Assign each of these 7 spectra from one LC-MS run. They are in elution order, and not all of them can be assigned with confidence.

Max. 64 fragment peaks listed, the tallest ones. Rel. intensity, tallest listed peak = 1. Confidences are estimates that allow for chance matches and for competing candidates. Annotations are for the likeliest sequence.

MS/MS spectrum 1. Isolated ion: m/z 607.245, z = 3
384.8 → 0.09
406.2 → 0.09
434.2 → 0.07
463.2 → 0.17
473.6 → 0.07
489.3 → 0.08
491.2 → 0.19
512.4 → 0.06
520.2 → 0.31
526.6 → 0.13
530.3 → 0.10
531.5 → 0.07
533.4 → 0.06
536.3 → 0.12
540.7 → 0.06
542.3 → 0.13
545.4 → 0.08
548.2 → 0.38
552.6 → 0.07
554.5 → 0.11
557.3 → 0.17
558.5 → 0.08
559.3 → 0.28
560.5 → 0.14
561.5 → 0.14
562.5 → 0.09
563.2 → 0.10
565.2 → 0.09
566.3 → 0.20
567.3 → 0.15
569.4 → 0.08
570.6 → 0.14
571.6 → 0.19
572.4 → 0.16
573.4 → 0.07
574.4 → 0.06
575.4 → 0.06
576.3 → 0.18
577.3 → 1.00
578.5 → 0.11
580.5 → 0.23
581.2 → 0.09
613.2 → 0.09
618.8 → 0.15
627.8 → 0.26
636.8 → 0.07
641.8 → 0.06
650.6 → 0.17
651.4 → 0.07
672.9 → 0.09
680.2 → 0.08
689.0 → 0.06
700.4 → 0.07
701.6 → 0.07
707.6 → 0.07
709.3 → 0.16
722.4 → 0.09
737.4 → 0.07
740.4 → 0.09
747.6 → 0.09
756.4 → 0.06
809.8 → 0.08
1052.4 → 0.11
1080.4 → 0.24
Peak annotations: 406.2 -> y4; 463.2 -> y5 +G; 520.2 -> y6 +G; 577.3 -> y7 +G; 740.4 -> y8 +Y; 542.3 -> y13++; 627.8 -> y16++ +GGG; 809.8 -> y20++; 566.3 -> b7; 680.2 -> b9 +GG; 737.4 -> b10 +G; 512.4 -> b14++; 1080.4 -> b15 +G; 540.7 -> b15++; 559.3 -> y7-H2O; 722.4 -> y8-H2O; 548.2 -> b7-H2O; 613.2 -> b16-H2O++; 641.8 -> b17-H2O++; 709.3 -> y17++ or a10; 578.5 -> y7 13C
Rank 1: GGSGGSYGGGGS(fo)GGGYGGGSGSR (confidence 0.35)
Measured neutral mass: 1818.713 Da

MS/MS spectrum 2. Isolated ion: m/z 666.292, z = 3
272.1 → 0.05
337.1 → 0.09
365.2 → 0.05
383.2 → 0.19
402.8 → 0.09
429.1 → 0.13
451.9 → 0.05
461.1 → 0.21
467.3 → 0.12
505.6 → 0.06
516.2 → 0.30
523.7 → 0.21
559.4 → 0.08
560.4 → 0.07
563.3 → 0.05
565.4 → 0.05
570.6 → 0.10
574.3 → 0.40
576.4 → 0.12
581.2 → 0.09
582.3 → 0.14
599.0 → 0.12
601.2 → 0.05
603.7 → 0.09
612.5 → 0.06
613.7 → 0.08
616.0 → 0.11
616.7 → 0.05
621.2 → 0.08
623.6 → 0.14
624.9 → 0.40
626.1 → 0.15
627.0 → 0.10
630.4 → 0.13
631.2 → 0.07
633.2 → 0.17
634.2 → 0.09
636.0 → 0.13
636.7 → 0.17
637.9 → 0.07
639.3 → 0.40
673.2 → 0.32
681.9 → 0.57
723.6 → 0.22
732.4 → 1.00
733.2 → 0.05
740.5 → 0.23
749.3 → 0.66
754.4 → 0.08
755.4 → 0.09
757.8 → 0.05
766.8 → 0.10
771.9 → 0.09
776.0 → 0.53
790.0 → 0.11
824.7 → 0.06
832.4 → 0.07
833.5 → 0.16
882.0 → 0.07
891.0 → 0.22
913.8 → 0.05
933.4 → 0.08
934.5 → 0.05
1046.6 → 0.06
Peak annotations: 402.8 -> y7++; 933.4 -> y8 +E; 1046.6 -> y9 +I; 574.3 -> y10++ +T; 624.9 -> y11++ +T; 681.9 -> y12++ +N; 732.4 -> y13++ +T; 776.0 -> y14++ +S; 833.5 -> y15++ +D; 891.0 -> y16++ +S(fo); 623.6 -> y17+++ +S; 749.3 -> b7; 565.4 -> y10-H2O++; 882.0 -> y16-H2O++; 429.1 -> b4-H2O; 516.2 -> b5-H2O; 832.4 -> b8-H2O; 467.3 -> b9-H2O++ or y8++; 523.7 -> y9++ or b10-H2O++
Rank 1: ESS(fo)DSTNTTIEDEDAKAR (confidence 0.45); or (fo)-ESSDSTNTTIEDEDAKAR (confidence 0.40); or ES(fo)SDSTNTTIEDEDAKAR (confidence 0.05)
Localization is not certain.
Measured neutral mass: 1995.854 Da

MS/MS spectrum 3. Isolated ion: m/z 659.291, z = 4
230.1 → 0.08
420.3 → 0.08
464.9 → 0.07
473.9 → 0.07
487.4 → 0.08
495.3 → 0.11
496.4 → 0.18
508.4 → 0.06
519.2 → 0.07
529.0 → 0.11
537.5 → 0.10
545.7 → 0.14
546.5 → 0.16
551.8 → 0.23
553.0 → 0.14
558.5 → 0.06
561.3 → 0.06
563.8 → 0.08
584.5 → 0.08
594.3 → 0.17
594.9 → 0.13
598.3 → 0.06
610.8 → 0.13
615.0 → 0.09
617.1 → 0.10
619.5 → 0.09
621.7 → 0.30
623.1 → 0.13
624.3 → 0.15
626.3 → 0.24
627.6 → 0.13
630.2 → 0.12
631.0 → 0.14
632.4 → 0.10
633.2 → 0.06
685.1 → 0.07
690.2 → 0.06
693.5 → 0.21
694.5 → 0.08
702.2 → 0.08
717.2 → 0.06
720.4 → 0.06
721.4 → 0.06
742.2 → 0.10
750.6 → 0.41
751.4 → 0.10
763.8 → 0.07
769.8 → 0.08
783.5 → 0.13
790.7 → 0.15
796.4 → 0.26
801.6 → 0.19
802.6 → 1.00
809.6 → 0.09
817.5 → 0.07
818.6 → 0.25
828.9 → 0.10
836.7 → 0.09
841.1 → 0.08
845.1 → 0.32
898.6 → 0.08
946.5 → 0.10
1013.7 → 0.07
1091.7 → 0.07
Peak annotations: 801.6 -> y13++; 845.1 -> y14++ +S; 563.8 -> y14+++; 783.5 -> y20+++; 802.6 -> y21+++ +G; 230.1 -> b2 +ND; 817.5 -> b8; 946.5 -> b9 +E; 473.9 -> b9++; 626.3 -> b6-NH3; 717.2 -> b14-H3PO4++; 496.4 -> y8++ or b5-H2O; 750.6 -> y19+++ or y12++
Rank 1: NDGVKESSESTNTT(ph)IEDEDTKVR (confidence 0.20); or NDGVKESSESTNTTIEDEDT(ph)KVR (confidence 0.15); or NDGVKESSES(ph)TNTTIEDEDTKVR (confidence 0.15); or NDGVKESSESTNT(ph)TIEDEDTKVR (confidence 0.10)
Localization is not certain.
Measured neutral mass: 2633.135 Da

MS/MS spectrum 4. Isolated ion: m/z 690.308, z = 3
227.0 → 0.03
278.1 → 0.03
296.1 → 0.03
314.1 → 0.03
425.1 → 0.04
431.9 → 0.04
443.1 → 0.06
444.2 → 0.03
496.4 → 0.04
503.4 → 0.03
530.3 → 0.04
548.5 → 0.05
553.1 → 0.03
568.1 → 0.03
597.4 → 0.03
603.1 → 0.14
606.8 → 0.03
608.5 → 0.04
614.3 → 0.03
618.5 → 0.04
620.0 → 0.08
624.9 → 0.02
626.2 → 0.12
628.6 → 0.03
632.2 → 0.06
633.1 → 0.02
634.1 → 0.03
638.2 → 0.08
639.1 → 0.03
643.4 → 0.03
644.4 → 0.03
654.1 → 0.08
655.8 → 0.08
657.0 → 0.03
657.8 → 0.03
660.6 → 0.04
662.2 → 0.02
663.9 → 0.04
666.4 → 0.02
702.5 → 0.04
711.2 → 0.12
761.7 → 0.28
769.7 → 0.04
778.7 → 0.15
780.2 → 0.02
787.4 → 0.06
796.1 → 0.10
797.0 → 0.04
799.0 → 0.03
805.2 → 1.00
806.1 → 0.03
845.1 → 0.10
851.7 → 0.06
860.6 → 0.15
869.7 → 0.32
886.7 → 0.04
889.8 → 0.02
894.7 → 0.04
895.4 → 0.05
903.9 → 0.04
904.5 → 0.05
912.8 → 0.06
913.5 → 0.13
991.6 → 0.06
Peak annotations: 503.4 -> y4; 618.5 -> y5 +D; 991.6 -> y8 +EDE; 654.1 -> y11++ +TTI; 711.2 -> y12++ +N; 761.7 -> y13++ +T; 805.2 -> y14++ +S; 869.7 -> y15++ +E; 796.1 -> y14-H2O++; 860.6 -> y15-H2O++; 314.1 -> b3-H2O; 443.1 -> b4-H2O; 603.1 -> y10++ or y16-H2O+++
Rank 1: (fo)-ESSESTNTTIEDEDTKVR (confidence 0.80); or ES(fo)SESTNTTIEDEDTKVR (confidence 0.10)
Localization is not certain.
Measured neutral mass: 2067.902 Da

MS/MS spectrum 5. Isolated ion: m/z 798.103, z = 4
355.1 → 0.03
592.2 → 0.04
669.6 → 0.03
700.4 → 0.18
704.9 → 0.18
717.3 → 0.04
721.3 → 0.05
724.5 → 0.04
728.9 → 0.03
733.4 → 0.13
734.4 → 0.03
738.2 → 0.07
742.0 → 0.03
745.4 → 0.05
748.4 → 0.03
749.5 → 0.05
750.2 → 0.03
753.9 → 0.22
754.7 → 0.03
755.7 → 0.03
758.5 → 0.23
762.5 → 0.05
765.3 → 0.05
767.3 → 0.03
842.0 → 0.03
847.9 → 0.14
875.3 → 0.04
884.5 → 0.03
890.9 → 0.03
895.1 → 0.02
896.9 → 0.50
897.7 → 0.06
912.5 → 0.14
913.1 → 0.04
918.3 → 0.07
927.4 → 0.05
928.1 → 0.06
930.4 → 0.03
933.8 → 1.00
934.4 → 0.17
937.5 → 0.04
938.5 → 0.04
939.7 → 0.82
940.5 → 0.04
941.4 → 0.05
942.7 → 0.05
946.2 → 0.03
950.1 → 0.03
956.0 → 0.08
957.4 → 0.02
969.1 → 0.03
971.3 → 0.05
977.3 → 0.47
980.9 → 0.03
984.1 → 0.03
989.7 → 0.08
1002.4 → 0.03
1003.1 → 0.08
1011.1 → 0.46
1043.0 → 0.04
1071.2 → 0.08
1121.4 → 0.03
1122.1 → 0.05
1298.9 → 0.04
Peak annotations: 592.2 -> y5; 721.3 -> y6 +E; 884.5 -> y7 +Y; 941.4 -> y8 +G; 1071.2 -> y17++; 896.9 -> y22+++; 939.7 -> y23+++ +Q; 977.3 -> y24+++ +I; 1011.1 -> y25+++ +T; 762.5 -> b7; 1043.0 -> b18++; 745.4 -> b7-NH3; 930.4 -> b9-NH3; 704.9 -> b13-H2O++
Rank 1: SATIQM(ox)NNATHLQERDEEYGYEC(cam)LDGK with an M+1 precursor (confidence 0.98)
PTMs: oxidation on M6 and carbamidomethylation on C23; Calculated mass: 3187.3823 Da; Measured neutral mass: 3188.383 Da (M+1 peak)

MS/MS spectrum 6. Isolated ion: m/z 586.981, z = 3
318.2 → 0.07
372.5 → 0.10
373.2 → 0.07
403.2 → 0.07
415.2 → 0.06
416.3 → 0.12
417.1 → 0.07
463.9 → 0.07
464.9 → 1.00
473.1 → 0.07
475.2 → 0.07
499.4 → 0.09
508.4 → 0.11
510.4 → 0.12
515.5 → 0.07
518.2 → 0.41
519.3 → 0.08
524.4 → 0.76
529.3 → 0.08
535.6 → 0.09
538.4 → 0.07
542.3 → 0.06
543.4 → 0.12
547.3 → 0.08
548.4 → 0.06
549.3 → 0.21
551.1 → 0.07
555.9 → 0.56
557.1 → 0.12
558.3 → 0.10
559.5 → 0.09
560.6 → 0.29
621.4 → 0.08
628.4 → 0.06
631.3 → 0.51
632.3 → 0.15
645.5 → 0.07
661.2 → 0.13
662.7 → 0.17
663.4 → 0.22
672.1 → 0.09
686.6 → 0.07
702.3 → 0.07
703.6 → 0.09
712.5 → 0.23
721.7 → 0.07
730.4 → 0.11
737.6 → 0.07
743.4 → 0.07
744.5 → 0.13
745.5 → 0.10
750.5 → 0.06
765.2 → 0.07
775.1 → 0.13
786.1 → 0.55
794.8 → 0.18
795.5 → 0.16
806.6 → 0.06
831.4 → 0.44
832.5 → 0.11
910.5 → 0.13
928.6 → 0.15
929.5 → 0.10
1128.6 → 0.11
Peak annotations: 403.2 -> y3 +EVR; 518.2 -> y4 +D; 631.3 -> y5 +I; 730.4 -> y6 +V; 529.3 -> y9++ +EPT; 672.1 -> y11++ +D(cam)L; 794.8 -> y13++ +FV; 318.2 -> b3 +AVF; 702.3 -> b6 +VD(cam)L; 515.5 -> b9++ +EPT; 1128.6 -> b10 +V; 621.4 -> b11++ +I; 743.4 -> b13++ +DE; 786.1 -> y13-H2O++; 555.9 -> b10-H2O++; 416.3 -> y7++ or b7++; 464.9 -> y8++ or b8++; 712.5 -> y12-H2O++ or y6-H2O; 831.4 -> y7 or b7; 910.5 -> y8-H2O or b8-H2O; 928.6 -> y8 or b8; 519.3 -> y4 13C; 632.3 -> y5 13C
Rank 1: AVFVD(cam)LEPTVIDEVR (confidence 0.50); or AVFVDLE(cam)PTVIDEVR (confidence 0.20)
Localization is not certain.
Measured neutral mass: 1757.921 Da

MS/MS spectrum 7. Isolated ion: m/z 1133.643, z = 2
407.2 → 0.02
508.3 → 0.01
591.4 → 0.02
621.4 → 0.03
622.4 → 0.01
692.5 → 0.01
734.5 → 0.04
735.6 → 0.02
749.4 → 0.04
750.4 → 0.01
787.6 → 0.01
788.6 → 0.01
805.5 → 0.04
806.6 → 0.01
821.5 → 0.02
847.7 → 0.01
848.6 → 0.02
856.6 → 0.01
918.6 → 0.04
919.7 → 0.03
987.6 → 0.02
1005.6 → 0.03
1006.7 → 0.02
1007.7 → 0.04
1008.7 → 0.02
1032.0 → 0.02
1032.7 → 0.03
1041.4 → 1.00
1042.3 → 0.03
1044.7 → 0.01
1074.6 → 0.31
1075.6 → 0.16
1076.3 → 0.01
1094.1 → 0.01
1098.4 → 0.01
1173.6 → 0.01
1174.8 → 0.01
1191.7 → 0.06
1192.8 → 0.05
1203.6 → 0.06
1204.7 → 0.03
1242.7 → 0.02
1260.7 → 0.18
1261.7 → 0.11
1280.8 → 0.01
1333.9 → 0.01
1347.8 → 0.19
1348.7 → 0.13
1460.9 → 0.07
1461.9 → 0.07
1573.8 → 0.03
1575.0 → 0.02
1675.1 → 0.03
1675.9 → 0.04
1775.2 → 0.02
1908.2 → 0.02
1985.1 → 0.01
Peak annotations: 621.4 -> y5; 749.4 -> y6 +Q; 848.6 -> y7 +V; 1074.6 -> y9 +PE; 1203.6 -> y10 +E; 1260.7 -> y11 +G; 1347.8 -> y12 +S; 1460.9 -> y13 +L; 1573.8 -> y14 +L; 1041.4 -> y19++; 591.4 -> b6; 805.5 -> b8 +TL; 918.6 -> b9 +L; 1005.6 -> b10 +S; 1191.7 -> b12 +GE; 1242.7 -> y11-H2O; 787.6 -> b8-H2O; 622.4 -> y5 13C; 750.4 -> y6 13C; 806.6 -> b8 13C; 919.7 -> b9 13C; 1006.7 -> b10 13C; 1075.6 -> y9 13C; 1192.8 -> b12 13C; 1204.7 -> y10 13C; 1261.7 -> y11 13C; 1348.7 -> y12 13C; 1461.9 -> y13 13C; 1575.0 -> y14 13C
Rank 1: LAPPLVTLLSGEPEVQYVALR with an M+1 precursor (confidence 0.65); or LAPPLVTLLSGEPEVQ(deam)YVALR (confidence 0.15)
Deamidation and a 13C precursor both add about 1 Da.
Measured neutral mass: 2265.271 Da (M+1 peak)

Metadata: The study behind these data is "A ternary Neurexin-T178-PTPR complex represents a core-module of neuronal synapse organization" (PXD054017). Organisms in this study: Mus musculus and Rattus norvegicus. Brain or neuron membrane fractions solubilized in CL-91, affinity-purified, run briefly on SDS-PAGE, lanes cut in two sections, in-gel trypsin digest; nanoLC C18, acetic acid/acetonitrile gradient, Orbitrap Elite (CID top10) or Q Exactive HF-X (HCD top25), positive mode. Recorded for this sample: material: brain membrane fraction; treatment: affinity purification with anti-GBRA1; method: Orbitrap Elite, CID top10. Proteins were cut into peptides with trypsin. Fragment tolerance: 0.5 m/z.